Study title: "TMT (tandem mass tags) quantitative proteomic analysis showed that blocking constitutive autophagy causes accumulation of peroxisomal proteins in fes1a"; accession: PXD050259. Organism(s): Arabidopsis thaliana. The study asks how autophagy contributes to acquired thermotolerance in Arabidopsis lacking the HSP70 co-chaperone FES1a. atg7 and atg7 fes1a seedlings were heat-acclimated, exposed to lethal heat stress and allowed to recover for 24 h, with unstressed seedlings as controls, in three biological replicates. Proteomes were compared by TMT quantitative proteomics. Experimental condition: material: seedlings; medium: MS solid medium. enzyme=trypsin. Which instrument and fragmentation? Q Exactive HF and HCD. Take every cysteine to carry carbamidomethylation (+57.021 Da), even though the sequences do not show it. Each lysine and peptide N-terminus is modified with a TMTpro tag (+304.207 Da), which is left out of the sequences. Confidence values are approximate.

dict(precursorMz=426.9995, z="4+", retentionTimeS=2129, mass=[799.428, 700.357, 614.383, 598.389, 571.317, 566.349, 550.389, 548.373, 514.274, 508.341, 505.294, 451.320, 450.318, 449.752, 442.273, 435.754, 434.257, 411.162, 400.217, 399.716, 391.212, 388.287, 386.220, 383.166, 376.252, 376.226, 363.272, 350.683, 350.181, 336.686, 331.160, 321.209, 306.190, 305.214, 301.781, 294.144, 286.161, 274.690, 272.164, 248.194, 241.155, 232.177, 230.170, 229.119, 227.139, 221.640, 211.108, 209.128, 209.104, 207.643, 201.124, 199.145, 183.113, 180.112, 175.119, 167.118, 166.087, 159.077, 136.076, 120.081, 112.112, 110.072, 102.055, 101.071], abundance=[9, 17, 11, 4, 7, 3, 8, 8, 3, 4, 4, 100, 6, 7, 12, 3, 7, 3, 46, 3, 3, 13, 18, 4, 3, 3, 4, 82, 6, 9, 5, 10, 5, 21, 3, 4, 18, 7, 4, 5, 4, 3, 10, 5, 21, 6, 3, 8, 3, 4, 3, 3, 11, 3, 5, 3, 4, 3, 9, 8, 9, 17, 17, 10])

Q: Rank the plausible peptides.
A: HEEVVEQVK
How sure: 0.99
Alternatives: nothing close

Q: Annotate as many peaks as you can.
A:
y1: 451.320
b3++: 350.683
b4++: 400.217
whole tag: 305.214
b2++: 286.161
imm E: 102.055
b3: 700.357
imm H: 110.072
b1: 442.273
imm Q: 101.071
b4: 799.428
y2: 550.389
b2: 571.317
b5++: 449.752
b1++: 221.640
EV internal: 229.119
EV-CO internal: 201.124
b6++: 514.274
VV internal: 199.145
b4-H2O++: 391.212
EV-H2O internal: 211.108

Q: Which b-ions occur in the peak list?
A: b1, b2, b3, b4, b5 and b6.

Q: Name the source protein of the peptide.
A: Probable mitochondrial-processing peptidase subunit beta, mitochondrial (MPPbeta, Q42290), residues 289 to 297 (not unique: other genes encoding it, 1).

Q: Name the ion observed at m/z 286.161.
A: It is b2++ at m/z 286.161: the first 2 residues (HE), charge 2+.

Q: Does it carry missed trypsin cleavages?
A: Count: 0.